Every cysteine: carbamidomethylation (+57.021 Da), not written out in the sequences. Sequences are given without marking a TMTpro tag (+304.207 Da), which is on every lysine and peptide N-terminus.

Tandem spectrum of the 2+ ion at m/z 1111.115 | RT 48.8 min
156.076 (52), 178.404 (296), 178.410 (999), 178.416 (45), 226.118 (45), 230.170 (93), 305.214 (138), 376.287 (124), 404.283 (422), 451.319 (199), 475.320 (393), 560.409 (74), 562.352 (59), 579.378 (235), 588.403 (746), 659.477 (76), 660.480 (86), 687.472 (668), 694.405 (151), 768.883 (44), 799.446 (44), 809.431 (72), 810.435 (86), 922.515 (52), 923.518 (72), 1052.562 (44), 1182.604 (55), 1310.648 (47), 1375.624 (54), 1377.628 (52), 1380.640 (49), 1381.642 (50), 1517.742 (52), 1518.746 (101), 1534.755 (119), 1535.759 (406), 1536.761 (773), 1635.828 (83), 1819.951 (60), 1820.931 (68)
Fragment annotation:
m/z 451.319: y1
m/z 579.378: y2
m/z 694.405: y3
m/z 809.431: y4
m/z 922.515: y5
m/z 1534.755: y10
m/z 404.283: b1
m/z 475.320: b2
m/z 588.403: b3
m/z 687.472: b4
m/z 562.352: y2-NH3
m/z 376.287: a1
m/z 560.409: a3
m/z 659.477: a4
m/z 226.118: PQ internal
m/z 305.214: cleaved tag
Rank 1: VALVPQEEELDDQK, probability 99%
Mods: only the fixed ones
Molecular formula: C85[13C]14H163N19[15N]4O33
Calculated monoisotopic mass: 2220.2135 Da
Matched intensity: 49%
Bonds covered: 9 of 13
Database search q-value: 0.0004
Observed mass: 2220.215 Da
Termini: one end was not made by the enzyme

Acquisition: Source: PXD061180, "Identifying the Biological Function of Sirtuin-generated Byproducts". The origin of the sample is Homo sapiens. Experimental condition: strain: HCT116; material: cell lysate; extract: soluble fraction after 48-58 °C heat gradient; multiplexed treatments: water control, O-acetyl-ADP-ribose, ADP-ribose, nicotinamide, NAD, AMP (1 mM each). Digestion enzyme: trypsin. How were the spectra acquired? On Orbitrap Fusion Lumos, using HCD.